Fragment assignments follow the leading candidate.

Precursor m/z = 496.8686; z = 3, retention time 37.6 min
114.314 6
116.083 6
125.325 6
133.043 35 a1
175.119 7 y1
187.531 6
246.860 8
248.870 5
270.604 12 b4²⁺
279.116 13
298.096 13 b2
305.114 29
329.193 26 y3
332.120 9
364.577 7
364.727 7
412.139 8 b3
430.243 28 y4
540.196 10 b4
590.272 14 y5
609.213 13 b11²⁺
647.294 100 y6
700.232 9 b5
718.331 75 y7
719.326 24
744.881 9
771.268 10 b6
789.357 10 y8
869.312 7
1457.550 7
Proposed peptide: C(+57.02)HNQC(+57.02)AAGC(+57.02)TGPR - almost certain, 99%
Mass error: +1.6 ppm
Share of listed intensity explained: 71%
Backbone bonds with an ion: 11 of 12
Protein match: Epidermal growth factor receptor (EGFR, P00533)
Protein positions: 232-244
Measured neutral mass: 1487.584 Da
Residues whose order the peaks leave open: C1-H2

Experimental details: The analysed material came from Homo sapiens. Recorded for this sample: material: cells; extract: EGFR immunoprecipitate; method: AP-MS, Q Exactive. Fragmentation by HCD.